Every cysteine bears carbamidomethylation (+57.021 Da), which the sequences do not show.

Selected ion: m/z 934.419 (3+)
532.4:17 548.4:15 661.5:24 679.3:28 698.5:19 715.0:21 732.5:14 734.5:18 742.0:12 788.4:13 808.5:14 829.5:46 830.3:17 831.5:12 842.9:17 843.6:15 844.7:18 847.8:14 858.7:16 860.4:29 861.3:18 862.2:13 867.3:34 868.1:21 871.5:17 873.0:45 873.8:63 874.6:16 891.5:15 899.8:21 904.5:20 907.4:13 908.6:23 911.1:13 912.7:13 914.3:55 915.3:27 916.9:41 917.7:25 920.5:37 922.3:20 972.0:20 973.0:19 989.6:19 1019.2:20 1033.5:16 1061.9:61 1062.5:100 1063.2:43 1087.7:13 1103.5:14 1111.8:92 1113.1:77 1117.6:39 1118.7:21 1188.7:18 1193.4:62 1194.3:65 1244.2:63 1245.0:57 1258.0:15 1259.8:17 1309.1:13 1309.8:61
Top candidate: not identified

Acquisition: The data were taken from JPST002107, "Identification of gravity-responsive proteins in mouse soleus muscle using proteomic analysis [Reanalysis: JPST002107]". The specimen is from Mus musculus. Soleus muscle proteins, apparently split into soluble and insoluble fractions, tryptic digestion, LC-MS/MS data-dependent acquisition on LTQ Orbitrap Elite; Mascot search against UniProt, 1% FDR; label-free quantification in Progenesis. Conditions of this sample: strain: C57BL/6J; material: soleus muscle; treatment: hypergravity. The protein sample was treated with trypsin for digestion. Analysis was carried out on LTQ Orbitrap Elite. Fragments were measured at unit resolution, so match them within 0.5 m/z.